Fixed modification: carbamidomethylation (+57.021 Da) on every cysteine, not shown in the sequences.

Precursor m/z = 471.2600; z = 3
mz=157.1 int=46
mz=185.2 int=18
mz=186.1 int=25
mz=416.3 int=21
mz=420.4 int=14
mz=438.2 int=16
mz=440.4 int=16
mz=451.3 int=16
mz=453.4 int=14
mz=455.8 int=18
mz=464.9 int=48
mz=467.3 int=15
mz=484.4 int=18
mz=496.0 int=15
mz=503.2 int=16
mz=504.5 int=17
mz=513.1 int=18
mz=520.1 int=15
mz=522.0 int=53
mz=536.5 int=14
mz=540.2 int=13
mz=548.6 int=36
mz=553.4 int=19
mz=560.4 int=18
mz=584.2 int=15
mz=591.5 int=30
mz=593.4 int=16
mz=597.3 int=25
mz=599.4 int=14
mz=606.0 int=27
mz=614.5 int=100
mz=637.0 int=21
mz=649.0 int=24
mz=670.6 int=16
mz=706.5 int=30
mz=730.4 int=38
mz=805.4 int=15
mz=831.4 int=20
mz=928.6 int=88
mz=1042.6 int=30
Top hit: ALGQNPTNAEIRK [0.99]
Elemental formula: C59H102N20O20; Explained intensity: 51%; Cleavages seen: 5 of 12; Protein match: Calglandulin (LOC110074831, A0A6J0T4W3); Residues: 99-111; Taxon: Pogona vitticeps; Order not shown by the fragments: A1-L2, G3-Q4, N8-K13
Annotated peaks:
730.4 y6
831.4 y7
928.6 y8
464.9 y8^2
1042.6 y9
522.0 y9^2
614.5 y11^2
185.2 b2
484.4 b5
599.4 y5-NH3
455.8 y8-H2O^2
467.3 b5-NH3
157.1 a2
416.3 y3 or y7^2

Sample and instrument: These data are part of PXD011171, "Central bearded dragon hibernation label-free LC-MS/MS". Source organism: Pogona vitticeps. Proteolysis: trypsin. MS instrument: Orbitrap Fusion Lumos. MS2 resolution: low (0.5 m/z tolerance).